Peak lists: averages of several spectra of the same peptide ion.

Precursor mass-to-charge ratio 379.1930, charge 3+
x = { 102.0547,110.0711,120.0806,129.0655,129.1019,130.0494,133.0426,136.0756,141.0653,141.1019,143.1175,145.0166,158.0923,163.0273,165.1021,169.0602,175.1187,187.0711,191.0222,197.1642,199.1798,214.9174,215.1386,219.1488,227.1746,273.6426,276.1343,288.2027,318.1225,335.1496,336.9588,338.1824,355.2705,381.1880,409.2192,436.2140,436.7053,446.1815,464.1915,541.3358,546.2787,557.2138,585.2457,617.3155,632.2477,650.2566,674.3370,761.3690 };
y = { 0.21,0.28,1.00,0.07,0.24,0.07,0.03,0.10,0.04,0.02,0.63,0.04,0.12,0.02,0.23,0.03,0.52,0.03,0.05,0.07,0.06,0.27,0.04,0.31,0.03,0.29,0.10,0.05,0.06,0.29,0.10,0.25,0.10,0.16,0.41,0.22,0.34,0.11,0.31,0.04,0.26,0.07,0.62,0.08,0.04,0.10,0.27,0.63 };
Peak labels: y_1 = 175.1187; y_2 = 338.1824; y_3 = 409.2192; y_4 = 546.2787; y_4²⁺ = 273.6426; y_5 = 617.3155; y_6 = 674.3370; y_7 = 761.3690; y_7²⁺ = 381.1880; y_1-NH3 = 158.0923; y_8-H2O²⁺ = 436.2140; y_8-NH3²⁺ = 436.7053; a_2 = 219.1488; internal-GA = 129.0655; internal-FQ = 276.1343; immonium H = 110.0711; immonium F = 120.0806; immonium Y = 136.0756
Matches: {"VFQSGAHAYR": "99%"}
Modified residues: none | Matched intensity: 58% | Cleavages seen: 7 of 9 | Protein: Sialidase-2 (NEU2, Q9Y3R4) | Taxon: Homo sapiens

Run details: The sample is from Homo sapiens. Ion dissociation was performed by HCD.